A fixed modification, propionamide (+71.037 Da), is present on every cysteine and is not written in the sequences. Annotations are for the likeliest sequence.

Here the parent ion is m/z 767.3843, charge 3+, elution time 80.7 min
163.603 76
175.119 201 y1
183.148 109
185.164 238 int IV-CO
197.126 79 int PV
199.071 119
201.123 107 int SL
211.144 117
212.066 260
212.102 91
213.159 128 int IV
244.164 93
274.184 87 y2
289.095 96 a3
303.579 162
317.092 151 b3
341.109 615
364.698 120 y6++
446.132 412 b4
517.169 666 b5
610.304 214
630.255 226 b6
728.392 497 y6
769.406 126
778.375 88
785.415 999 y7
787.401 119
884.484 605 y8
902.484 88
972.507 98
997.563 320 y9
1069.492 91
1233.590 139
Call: [Formyl]-GGCEAIVDTGTSLIVGPVEEVR
P(correct): 40%

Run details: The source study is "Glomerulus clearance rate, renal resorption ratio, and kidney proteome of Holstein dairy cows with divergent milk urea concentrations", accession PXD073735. Sample from Bos taurus. Conditions of this sample: strain: German Holstein; material: kidney cortex and medulla; medium: total mixed ration, 15% crude protein. The peptides result from digestion with trypsin. Measurements were performed with Q Exactive HF as the instrument.